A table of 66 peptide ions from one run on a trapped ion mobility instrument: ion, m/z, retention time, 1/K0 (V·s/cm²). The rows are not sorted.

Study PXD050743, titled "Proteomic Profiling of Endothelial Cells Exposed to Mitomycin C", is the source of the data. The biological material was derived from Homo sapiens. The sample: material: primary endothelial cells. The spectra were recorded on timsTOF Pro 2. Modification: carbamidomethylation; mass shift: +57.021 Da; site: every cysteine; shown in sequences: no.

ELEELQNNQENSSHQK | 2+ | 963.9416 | 9.9 min | 1.114
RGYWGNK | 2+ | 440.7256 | 8.1 min | 0.793
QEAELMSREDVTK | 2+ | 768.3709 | 30.4 min | 1.087
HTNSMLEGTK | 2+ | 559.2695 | 8.1 min | 0.908
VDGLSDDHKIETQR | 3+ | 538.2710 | 10.5 min | 0.819
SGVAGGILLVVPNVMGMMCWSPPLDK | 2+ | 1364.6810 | 64.1 min | 1.396
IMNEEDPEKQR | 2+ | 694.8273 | 8.2 min | 0.991
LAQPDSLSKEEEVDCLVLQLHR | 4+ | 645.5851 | 43.7 min | 0.886
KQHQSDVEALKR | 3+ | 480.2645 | 6.4 min | 0.791
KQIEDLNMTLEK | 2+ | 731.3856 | 23.6 min | 1.030
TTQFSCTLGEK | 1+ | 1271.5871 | 17.1 min | 1.548
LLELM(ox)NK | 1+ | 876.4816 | 33.0 min | 1.159
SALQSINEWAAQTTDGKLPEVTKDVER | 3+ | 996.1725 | 48.7 min | 1.095
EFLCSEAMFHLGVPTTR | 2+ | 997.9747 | 50.9 min | 1.174
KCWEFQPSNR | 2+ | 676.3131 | 16.1 min | 0.966
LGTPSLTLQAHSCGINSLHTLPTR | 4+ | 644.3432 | 36.4 min | 0.951
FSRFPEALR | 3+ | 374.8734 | 22.7 min | 0.735
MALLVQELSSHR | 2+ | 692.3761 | 37.3 min | 1.015
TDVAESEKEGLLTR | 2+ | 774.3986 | 17.2 min | 1.075
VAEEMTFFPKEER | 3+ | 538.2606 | 30.2 min | 0.866
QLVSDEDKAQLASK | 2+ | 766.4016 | 12.9 min | 1.038
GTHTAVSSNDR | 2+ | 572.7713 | 4.2 min | 0.865
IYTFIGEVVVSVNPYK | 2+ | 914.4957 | 59.8 min | 1.223
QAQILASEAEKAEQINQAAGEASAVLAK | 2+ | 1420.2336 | 47.1 min | 1.432
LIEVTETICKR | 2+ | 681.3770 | 22.9 min | 1.017
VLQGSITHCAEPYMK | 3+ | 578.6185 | 21.5 min | 0.871
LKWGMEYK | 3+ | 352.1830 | 21.3 min | 0.710
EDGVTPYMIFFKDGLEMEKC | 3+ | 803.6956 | 58.8 min | 0.964
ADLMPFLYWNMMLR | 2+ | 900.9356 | 63.6 min | 1.124
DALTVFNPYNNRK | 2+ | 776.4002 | 31.3 min | 1.050
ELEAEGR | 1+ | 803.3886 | 14.8 min | 1.034
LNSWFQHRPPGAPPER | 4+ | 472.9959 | 21.4 min | 0.831
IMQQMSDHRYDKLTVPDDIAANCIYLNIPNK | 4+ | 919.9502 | 46.9 min | 1.084
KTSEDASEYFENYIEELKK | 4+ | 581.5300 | 47.2 min | 0.806
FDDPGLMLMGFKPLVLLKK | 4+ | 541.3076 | 60.6 min | 0.858
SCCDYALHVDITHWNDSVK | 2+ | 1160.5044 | 38.5 min | 1.224
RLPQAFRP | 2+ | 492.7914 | 17.8 min | 0.854
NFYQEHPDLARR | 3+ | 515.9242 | 14.4 min | 0.796
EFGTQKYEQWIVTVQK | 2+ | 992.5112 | 39.9 min | 1.235
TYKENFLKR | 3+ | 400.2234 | 11.0 min | 0.744
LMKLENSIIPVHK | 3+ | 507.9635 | 30.2 min | 0.819
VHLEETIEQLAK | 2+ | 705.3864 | 34.3 min | 1.052
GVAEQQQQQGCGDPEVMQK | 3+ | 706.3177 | 12.2 min | 0.905
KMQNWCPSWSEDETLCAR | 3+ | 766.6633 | 33.3 min | 0.917
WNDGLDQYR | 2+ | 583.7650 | 20.7 min | 0.910
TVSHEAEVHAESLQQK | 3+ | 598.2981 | 10.1 min | 0.913
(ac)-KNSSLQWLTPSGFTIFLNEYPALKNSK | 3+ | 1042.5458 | 53.7 min | 1.263
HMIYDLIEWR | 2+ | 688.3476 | 49.7 min | 1.007
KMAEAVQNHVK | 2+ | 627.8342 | 6.9 min | 0.949
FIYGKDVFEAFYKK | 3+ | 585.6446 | 43.8 min | 0.893
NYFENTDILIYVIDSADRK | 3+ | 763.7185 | 60.6 min | 1.019
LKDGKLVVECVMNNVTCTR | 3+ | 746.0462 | 34.9 min | 0.920
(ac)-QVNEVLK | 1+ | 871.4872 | 19.9 min | 1.186
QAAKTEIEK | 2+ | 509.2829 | 5.9 min | 0.898
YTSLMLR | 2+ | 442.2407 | 23.9 min | 0.812
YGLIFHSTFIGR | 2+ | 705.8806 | 42.5 min | 1.003
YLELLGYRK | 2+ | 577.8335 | 30.6 min | 0.954
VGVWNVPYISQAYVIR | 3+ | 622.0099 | 57.4 min | 0.924
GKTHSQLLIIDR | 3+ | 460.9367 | 19.5 min | 0.778
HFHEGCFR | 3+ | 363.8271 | 8.0 min | 0.738
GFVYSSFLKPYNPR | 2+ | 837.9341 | 41.9 min | 1.149
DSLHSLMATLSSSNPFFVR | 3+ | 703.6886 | 61.5 min | 0.992
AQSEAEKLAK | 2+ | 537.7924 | 6.9 min | 0.921
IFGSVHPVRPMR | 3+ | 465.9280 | 18.2 min | 0.821
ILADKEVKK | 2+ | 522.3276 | 18.2 min | 0.884
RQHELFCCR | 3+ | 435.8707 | 9.6 min | 0.754